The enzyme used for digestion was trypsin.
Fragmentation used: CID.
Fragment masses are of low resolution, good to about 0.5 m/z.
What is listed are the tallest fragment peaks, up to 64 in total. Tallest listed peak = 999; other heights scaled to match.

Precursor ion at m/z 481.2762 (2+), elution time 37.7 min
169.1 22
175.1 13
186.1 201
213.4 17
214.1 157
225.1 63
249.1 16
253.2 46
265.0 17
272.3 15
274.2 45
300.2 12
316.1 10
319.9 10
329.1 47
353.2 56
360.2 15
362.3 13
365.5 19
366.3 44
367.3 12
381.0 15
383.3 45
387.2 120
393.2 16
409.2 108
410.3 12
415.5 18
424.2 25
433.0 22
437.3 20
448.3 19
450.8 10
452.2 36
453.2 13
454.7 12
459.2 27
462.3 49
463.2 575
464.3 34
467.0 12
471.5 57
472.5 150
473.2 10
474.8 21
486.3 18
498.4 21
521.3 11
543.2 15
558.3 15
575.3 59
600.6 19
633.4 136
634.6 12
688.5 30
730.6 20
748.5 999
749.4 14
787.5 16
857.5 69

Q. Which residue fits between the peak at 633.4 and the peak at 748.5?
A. They sit 115.1 apart, and that matches aspartate (D) (residue mass 115.0).

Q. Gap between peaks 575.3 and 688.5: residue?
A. The two peaks differ by 113.2; this matches leucine or isoleucine (L/I), residue mass 113.1.

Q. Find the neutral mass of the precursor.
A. 960.538 Da, obtained as 2 × (m/z − 1.00728).

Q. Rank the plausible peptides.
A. NVDFVIVR, near certain

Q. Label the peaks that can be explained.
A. y6 748.5, a2 186.1, b2 214.1, prec-H2O²⁺ 472.5, y5 633.4, y3 387.2, b5 575.3, b3 329.1, y2 274.2, b6 688.5, b4-NH3 459.2, y7²⁺ 424.2, y6 iso1 749.4, y5 iso1 634.6

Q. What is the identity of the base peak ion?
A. m/z 748.5, ion y6, the last 6 residues (DFVIVR), charge 1+.